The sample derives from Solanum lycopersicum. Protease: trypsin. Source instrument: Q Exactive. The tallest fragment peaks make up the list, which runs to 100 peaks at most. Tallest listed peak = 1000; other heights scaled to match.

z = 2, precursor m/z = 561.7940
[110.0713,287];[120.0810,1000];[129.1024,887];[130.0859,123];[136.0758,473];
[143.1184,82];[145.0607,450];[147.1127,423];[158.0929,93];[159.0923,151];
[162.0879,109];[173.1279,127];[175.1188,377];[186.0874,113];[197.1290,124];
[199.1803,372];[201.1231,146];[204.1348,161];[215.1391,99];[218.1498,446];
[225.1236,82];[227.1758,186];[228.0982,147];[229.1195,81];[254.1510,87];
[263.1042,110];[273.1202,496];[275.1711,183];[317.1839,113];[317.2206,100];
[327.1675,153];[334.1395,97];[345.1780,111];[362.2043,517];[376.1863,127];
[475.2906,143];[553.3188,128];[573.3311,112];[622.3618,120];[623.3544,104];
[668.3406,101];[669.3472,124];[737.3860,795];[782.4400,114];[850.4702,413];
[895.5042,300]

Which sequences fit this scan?
SGQLDFLSAGK
Confidence: very strong

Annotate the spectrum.
120.0810 -> Imm-F; 129.1024 -> y(1)-H2O; 130.0859 -> y(1)-NH3; 145.0607 -> b(2); 147.1127 -> y(1); 158.0929 -> internal GQ-CO; 173.1279 -> internal LS-CO; 186.0874 -> internal GQ; 201.1231 -> internal LS; 204.1348 -> y(2); 229.1195 -> internal LD; 263.1042 -> internal DF; 273.1202 -> b(3); 275.1711 -> y(3); 345.1780 -> y(4)-NH3; 362.2043 -> y(4); 376.1863 -> internal LDF; 475.2906 -> y(5); 622.3618 -> y(6); 737.3860 -> y(7); 850.4702 -> y(8)

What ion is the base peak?
m/z 120.0810: Imm-F, the immonium ion of phenylalanine.

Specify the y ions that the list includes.
y1, y2, y3, y4, y5, y6, y7 and y8.

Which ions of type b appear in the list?
b2 and b3.

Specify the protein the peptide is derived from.
Protein GPR107 (LOC101247112, A0A3Q7FMM0), residues 161 to 171.